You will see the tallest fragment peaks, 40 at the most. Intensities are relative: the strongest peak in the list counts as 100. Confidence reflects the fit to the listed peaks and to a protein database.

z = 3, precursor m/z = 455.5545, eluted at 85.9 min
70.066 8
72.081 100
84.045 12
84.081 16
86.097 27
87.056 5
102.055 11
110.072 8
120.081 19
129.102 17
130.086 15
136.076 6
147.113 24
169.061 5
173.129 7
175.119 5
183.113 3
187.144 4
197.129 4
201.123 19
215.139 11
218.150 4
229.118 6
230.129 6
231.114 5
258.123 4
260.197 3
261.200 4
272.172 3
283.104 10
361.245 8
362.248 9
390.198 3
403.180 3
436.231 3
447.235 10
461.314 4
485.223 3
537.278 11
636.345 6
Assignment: VELEDHYFNAK
How sure: fairly high, 90%
Chemical formula: C62H89N15O20 | Explained intensity: 68% | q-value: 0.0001 | Neutral mass: 1363.642 Da | Residues the ladder does not order: V1-E2, L3-D5, H6-N9
Identified fragments: 72.081 -> immonium V, 84.045 -> immonium E-H2O, 84.081 -> immonium K-NH3, 86.097 -> immonium L/I, 87.056 -> immonium N, 102.055 -> immonium E, 110.072 -> immonium H, 120.081 -> immonium F, 129.102 -> y1-H2O, 130.086 -> y1-NH3, 136.076 -> immonium Y, 147.113 -> y1, 201.123 -> a2, 218.150 -> y2, 229.118 -> b2, 390.198 -> y6²⁺

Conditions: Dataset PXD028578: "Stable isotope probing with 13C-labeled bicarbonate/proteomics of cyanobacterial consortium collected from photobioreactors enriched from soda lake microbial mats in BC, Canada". Experimental condition: organism: cyanobacterial consortium (Candidatus Phormidium alkaliphilum with heterotrophic bacteria); material: cell pellet; treatment: 13C-bicarbonate (2% 13C); setting: stirred photobioreactor, 16:8 h light:dark. Digestion was done with trypsin. The measurements used Q Exactive as the mass spectrometer and HCD for fragmentation.